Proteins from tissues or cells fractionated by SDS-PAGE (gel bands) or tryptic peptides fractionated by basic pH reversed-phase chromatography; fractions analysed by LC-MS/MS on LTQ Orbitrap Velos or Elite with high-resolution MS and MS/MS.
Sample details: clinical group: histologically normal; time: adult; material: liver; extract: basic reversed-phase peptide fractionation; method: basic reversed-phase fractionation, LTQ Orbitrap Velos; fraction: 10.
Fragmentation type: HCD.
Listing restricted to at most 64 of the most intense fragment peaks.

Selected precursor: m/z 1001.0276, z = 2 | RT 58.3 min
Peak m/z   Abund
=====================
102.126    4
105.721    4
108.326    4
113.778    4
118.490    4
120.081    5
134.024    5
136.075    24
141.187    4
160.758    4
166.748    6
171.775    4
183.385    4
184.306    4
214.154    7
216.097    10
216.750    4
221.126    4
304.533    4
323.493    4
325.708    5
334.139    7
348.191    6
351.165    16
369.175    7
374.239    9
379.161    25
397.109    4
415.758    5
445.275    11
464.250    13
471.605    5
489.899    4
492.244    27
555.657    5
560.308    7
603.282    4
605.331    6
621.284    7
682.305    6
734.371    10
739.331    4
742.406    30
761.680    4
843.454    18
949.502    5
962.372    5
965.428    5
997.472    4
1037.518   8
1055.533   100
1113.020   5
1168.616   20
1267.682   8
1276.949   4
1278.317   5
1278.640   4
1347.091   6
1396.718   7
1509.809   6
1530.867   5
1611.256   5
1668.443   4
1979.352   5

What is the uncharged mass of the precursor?
Taking the proton mass 1.00728 off the m/z and then multiplying by 2 gives 2000.041 Da.

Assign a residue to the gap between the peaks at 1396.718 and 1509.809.
A difference of 113.091 is observed; it matches leucine or isoleucine (L/I), residue mass 113.084.

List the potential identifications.
SGAYIIEVIPDTPAEAGGLK [confident, 99%]

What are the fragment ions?
136.075 immonium Y; 216.097 b3+; 348.191 internal-AYI; 351.165 a4+; 369.175 internal-PAEA; 374.239 y4+; 379.161 b4+; 445.275 y5+; 464.250 a5+; 492.244 b5+; 605.331 b6+; 734.371 b7+; 742.406 y8+; 843.454 y9+; 1037.518 y11-H2O+; 1055.533 y11+; 1168.616 y12+; 1267.682 y13+; 1396.718 y14+; 1509.809 y15+